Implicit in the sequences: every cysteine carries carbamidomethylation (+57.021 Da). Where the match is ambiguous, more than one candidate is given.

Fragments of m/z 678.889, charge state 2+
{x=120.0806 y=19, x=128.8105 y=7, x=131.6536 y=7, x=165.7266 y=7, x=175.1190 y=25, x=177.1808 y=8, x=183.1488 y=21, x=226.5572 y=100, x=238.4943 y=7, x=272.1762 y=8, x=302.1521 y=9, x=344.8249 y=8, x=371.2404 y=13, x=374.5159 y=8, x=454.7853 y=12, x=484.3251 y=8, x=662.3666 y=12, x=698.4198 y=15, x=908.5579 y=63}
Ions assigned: y1 = 175.12, y3 = 371.24, y6 = 698.42, y8 = 908.56, y8^2+ = 454.79, b3 = 302.15, Imm-F = 120.08
Top candidate: IGMFPIVLDVPR
Confidence: firm, 99%
PTMs: none; Elemental formula: C64H105N15O15S; Intensity explained: 44%; Bonds covered: 5 of 11; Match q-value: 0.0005; Order taken from the database: I1-M3, P5-I6, V7-D9, V10-P11

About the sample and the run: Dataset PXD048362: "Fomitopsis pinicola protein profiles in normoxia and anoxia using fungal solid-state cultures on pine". This one is from Fomitopsis pinicola. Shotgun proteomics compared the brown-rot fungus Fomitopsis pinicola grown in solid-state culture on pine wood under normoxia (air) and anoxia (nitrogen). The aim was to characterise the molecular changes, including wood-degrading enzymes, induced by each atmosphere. Protease: trypsin. Instrument | Orbitrap Exploris 480.